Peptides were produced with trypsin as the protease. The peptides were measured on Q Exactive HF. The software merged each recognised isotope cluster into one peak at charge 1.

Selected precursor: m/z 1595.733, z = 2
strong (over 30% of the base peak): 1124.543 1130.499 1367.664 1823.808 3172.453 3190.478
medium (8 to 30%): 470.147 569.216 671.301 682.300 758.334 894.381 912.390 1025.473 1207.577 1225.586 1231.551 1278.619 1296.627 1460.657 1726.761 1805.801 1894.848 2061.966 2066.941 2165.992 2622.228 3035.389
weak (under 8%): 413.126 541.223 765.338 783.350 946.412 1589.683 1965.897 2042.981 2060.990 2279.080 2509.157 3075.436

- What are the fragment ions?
  671.301 = y_6 | 758.334 = y_7 +S | 946.412 = y_9 +ST | 1130.499 = y_11 +PS | 1231.551 = y_12 +T | 1460.657 = y_15 +GTA | 1589.683 = y_16 +E | 1726.761 = y_17 +H | 1823.808 = y_18 +P | 1894.848 = y_19 +A | 1965.897 = y_20 +A | 2066.941 = y_21 +T | 2165.992 = y_22 +V | 2279.080 = y_23 +L | 2509.157 = y_25 +TE | 3075.436 = y_30 | 413.126 = b_3 +DC(+57.02)H | 470.147 = b_4 +G | 569.216 = b_5 +V | 682.300 = b_6 +L | 783.350 = b_7 +T | 912.390 = b_8 +E | 1025.473 = b_9 +L | 1124.543 = b_10 +V | 1225.586 = b_11 +T | 1296.627 = b_12 +A | 1367.664 = b_13 +A | 2060.990 = b_20 | 3035.389 = b_30 | 1805.801 = y_18-H2O | 765.338 = b_7-H2O | 894.381 = b_8-H2O | 1207.577 = b_11-H2O | 1278.619 = b_12-H2O | 2042.981 = b_20-H2O | 541.223 = a_5 | 3190.478 = precursor

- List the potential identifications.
  DC(+57.02)HGVLTELVTAAPHEGTATPSSTSPSTTEH (prob. 99%)

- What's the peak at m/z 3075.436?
  m/z 3075.436 corresponds to y_30, i.e. the last 30 residues (CHGVLTELVTAAPHEGTATPSSTSPSTTEH), charge 1+.

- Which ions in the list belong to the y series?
  y6, y7, y9, y11, y12, y15, y16, y17, y18, y19, y20, y21, y22, y23, y25 and y30.

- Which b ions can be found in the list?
  b3, b4, b5, b6, b7, b8, b9, b10, b11, b12, b13, b20 and b30.

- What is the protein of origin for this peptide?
  Glyoxalase/Bleomycin resistance protein/Dioxygenase superfamily protein (SRIMR7_12440, A0ABY3YZD5), residues 127 to 157.